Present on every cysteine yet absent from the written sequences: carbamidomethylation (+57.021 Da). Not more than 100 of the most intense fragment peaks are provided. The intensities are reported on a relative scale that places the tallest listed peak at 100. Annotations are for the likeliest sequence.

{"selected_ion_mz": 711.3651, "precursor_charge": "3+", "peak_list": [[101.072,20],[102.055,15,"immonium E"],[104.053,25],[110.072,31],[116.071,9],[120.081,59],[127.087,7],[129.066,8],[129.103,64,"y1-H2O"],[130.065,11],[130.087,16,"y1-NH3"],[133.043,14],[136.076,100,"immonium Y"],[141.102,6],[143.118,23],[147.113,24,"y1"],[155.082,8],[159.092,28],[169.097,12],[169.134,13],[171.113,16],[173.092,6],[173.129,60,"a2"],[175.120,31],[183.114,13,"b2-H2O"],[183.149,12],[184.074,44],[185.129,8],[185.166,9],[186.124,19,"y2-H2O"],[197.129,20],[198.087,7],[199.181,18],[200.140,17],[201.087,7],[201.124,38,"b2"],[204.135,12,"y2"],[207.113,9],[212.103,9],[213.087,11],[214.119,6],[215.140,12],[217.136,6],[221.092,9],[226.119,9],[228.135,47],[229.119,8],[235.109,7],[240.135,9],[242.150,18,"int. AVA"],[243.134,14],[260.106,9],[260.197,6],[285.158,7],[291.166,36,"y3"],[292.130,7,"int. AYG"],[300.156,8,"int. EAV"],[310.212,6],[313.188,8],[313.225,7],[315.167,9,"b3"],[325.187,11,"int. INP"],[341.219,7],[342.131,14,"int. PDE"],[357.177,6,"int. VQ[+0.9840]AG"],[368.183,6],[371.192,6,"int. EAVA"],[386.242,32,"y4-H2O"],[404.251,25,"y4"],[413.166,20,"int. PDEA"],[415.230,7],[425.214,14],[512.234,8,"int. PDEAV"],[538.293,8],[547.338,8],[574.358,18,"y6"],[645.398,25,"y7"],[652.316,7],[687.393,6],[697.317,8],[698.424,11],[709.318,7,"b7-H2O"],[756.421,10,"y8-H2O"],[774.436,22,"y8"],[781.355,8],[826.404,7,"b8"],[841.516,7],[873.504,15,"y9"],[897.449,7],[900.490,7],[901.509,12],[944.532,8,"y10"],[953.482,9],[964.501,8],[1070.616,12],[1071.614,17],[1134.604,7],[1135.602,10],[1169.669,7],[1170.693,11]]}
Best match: SINPDEAVAYGAAVQ[+0.9840]AGILSGK 0.99
Modified residues: deamidation on Q15
Molecular formula: C93H150N24O33
Monoisotopic mass: 2131.0797 Da
Bond coverage: 12 of 21
Protein: non-chaperonin molecular chaperone ATPase (hsp70-2, Q7RW06)
Residues: 337-358
Species: Neurospora crassa

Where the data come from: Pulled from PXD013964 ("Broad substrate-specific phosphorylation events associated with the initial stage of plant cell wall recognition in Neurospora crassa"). The specimen is from Neurospora crassa. Conditions of this sample: strain: FGSC 2489; genotype: wild type; medium: Vogel's salts, pre-grown on 2% sucrose; treatment: D-galacturonic acid + L-rhamnose; dose: 1 mM each; time: 2 minute. Cleaved with trypsin. Measurements were performed with Q Exactive as the instrument.